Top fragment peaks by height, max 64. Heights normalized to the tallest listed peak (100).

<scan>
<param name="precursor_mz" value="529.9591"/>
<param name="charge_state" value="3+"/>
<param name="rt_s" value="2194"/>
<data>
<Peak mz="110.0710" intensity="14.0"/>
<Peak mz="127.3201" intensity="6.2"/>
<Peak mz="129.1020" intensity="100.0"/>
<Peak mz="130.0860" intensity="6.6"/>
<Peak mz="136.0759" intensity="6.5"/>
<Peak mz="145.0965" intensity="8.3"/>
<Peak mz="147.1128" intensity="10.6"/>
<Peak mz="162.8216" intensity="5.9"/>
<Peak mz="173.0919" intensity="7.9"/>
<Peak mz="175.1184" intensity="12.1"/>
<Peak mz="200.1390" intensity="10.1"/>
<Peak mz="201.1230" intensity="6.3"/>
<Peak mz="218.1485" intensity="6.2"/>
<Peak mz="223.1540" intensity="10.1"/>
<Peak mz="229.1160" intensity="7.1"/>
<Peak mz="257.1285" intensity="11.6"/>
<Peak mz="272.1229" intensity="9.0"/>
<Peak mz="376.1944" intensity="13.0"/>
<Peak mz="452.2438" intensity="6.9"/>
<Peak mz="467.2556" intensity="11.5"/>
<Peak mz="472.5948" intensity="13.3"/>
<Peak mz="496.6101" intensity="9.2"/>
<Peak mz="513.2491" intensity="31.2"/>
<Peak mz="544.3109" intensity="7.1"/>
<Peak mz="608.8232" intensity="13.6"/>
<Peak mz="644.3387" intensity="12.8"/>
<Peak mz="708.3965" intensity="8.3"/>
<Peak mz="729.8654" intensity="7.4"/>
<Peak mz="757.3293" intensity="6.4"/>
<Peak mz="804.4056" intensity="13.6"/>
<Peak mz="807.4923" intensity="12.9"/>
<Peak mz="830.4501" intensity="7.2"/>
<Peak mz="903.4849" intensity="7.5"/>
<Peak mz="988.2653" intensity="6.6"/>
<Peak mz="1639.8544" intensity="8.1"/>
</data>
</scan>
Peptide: TAKAEAIVYKHGSGR (very high)
Modified residues: none; Molecular formula: C69H114N22O21; Calculated monoisotopic mass: 1586.8529 Da; Bond coverage: 9 of 14; Observed mass: 1586.855 Da; Residues the ladder does not order: T1-A2, A6-I7, Y9-K10, G12-G14
Assigned peaks: 513.25 is y5; 110.07 is immonium H; 608.82 is y11 2+; 804.41 is y7; 472.59 is y13 3+; 376.19 is y4; 644.34 is y12 2+; 175.12 is y1; 257.13 is y5 2+; 200.14 is internal AK; 272.12 is internal AEA; 708.40 is y13 2+; 145.10 is a2; 173.09 is b2; 903.48 is y8; 544.31 is y10 2+; 452.24 is y8 2+; 136.08 is immonium Y

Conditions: Species listed for the study: Homo sapiens and Mus musculus. The digest was prepared with trypsin. Instrument = Q Exactive.